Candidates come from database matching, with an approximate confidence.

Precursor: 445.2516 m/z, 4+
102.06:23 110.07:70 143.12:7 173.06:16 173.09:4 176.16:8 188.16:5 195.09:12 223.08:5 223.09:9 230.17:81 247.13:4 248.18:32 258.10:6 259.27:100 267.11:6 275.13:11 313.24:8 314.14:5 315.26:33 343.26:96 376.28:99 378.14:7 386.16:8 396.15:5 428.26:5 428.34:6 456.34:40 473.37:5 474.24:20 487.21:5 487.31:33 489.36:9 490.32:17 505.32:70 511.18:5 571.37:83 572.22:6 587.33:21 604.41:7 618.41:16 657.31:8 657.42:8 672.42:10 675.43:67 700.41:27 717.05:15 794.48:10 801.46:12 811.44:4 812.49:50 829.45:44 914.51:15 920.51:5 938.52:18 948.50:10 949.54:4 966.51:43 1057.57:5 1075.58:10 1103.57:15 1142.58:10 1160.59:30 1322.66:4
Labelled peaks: 102.06 imm(E), 110.07 imm(H), 195.09 internal HG, 230.17 cleaved tag, 247.13 internal HH-CO, 267.11 internal EH, 275.13 internal HH, 315.26 a1, 343.26 b1, 376.28 y1, 378.14 internal EEH-H2O, 396.15 internal EEH, 428.34 a2, 456.34 b2, 487.21 internal LDEE, 487.31 y2-H2O, 505.32 y2, 511.18 internal DEEH, 571.37 b3, 618.41 y3, 657.42 y4-H2O, 672.42 a4, 675.43 y4, 700.41 b4, 794.48 y5-H2O, 801.46 a5, 811.44 b5-H2O, 812.49 y5, 829.45 b5, 938.52 a6, 948.50 b6-H2O, 949.54 y6, 966.51 b6, 1075.58 a7, 1103.57 b7, 1142.58 b8-H2O, 1160.59 b8, 1322.66 y9
Top candidate: [+229.1629]-LLDEEHHGLEK[+229.1629] (confidence 0.99)
Formula: C73[13C]8H130N18[15N]2O24 | Error: -0.2 ppm | Matched intensity: 76% | Bond coverage: 10 of 10 | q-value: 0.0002 | From protein: Lon protease 1 (lon1, P37945) | Protein's organism: Bacillus subtilis

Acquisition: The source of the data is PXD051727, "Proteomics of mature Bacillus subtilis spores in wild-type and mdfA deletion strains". Species sampled: Bacillus subtilis PY79. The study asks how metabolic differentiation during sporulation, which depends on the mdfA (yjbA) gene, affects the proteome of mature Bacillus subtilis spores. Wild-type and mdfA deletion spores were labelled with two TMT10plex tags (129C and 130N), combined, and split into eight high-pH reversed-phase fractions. Conditions of this sample: strain: PY79; material: mature spores; extract: high pH reversed-phase peptide fraction; fraction: 1. The protease used was trypsin. The peptides were measured on Orbitrap Fusion.